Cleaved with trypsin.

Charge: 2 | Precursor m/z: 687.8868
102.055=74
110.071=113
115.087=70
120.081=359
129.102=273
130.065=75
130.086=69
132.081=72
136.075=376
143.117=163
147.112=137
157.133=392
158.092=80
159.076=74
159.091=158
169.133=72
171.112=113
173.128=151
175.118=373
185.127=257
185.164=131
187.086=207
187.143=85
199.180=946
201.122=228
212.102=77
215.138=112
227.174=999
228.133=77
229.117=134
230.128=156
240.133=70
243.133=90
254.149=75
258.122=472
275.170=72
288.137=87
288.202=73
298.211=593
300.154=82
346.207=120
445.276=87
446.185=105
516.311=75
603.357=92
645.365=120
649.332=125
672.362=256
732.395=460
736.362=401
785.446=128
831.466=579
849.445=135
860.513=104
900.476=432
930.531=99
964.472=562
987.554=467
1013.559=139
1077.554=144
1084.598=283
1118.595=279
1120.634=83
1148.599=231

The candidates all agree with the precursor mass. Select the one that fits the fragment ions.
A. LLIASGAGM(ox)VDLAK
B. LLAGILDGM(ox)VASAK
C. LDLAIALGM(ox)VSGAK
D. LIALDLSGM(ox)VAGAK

The answer is D.

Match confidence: 99%
Marked peaks: y1-H2O 129.102, y1-NH3 130.086, y1 147.112, a2 199.180, y2-NH3 201.122, b2 227.174, int. VAG 228.133, y3 275.170, b3 298.211, int. ALD 300.154, y4 346.207, y5 445.276, y7 649.332, y8-CH4SO 672.362, y8 736.362, y9-CH4SO 785.446, y9 849.445, y10-CH4SO 900.476, y10 964.472, y11-CH4SO 1013.559, y11 1077.554, y12-CH4SO 1084.598, y12 1148.599